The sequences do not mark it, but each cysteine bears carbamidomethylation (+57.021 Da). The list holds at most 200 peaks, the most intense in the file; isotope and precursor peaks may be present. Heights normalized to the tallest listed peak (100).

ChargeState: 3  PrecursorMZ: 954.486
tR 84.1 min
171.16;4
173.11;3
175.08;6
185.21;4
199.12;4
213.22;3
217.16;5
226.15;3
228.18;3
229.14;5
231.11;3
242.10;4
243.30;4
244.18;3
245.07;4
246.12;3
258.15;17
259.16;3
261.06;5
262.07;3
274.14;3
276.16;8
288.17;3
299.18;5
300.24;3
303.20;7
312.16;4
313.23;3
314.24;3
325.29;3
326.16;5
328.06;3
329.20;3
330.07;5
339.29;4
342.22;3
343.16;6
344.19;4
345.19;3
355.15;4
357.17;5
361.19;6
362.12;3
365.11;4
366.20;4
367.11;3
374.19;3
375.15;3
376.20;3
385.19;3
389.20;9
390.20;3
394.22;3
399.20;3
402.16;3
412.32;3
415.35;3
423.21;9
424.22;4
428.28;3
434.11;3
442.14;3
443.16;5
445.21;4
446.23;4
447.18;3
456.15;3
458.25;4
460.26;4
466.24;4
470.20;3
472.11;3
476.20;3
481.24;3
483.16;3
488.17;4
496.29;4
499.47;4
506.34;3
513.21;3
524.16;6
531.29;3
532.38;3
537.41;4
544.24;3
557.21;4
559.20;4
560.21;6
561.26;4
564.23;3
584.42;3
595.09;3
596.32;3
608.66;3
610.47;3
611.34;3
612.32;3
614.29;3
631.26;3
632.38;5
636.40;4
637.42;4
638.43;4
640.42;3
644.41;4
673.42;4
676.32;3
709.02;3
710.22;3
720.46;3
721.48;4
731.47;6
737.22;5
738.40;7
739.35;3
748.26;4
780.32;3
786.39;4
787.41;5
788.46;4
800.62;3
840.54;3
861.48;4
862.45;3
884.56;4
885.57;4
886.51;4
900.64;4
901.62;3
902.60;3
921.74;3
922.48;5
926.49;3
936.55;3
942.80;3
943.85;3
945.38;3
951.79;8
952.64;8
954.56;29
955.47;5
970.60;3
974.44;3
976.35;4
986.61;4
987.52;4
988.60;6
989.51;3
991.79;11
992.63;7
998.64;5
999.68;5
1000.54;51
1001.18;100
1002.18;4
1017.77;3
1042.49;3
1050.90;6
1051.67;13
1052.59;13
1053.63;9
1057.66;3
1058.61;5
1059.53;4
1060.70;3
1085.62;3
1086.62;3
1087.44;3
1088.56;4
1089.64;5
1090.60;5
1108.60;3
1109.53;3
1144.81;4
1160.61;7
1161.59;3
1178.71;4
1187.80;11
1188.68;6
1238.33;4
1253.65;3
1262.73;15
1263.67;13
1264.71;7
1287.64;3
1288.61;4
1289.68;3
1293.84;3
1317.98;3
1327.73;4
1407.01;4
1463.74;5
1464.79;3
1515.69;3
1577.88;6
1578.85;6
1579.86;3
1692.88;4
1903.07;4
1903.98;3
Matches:
1. GSMLVSWTPPLDNGGSPITGYWLEKR: 0.99
Monoisotopic mass: 2860.4218 Da; Backbone bonds with an ion: 13 of 25; From protein: Titin (TTN, Q8WZ42); Neutral mass: 2860.436 Da; Order not fixed by the main ion series: G1-M3, S6-T8, P10-L11, G14-S16, P17-I18, T19-Y21, W22-E24
Assigned peaks:
y18++: 1000.54
b3-H2O+: 258.15
y10+: 1262.73
y10+ 13C: 1263.67
y8+: 1052.59
y21++: 1187.80
y18-H2O++: 991.79
b4+: 389.20
y8+ 13C: 1053.63
b3+: 276.16
y2+: 303.20
y14+: 1577.88
y1+: 175.08
y5+: 731.47
y14+ 13C: 1578.85
y13+: 1463.74
y15+: 1692.88
y17+: 1903.07
y13+ 13C: 1464.79
b4+ 13C: 390.20
y17+ 13C: 1903.98

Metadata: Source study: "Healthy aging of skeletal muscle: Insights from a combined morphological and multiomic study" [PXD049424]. organism=Homo sapiens. Conditions of this sample: material: skeletal muscle biopsy; clinical group: healthy (no neuromuscular disorder); extract: whole tissue protein lysate, tryptic digest. Enzymatic digestion was performed using trypsin. Fragment spectra were generated by HCD and measured on Orbitrap Fusion Lumos. The fragment scans are low resolution (about ±0.5 m/z).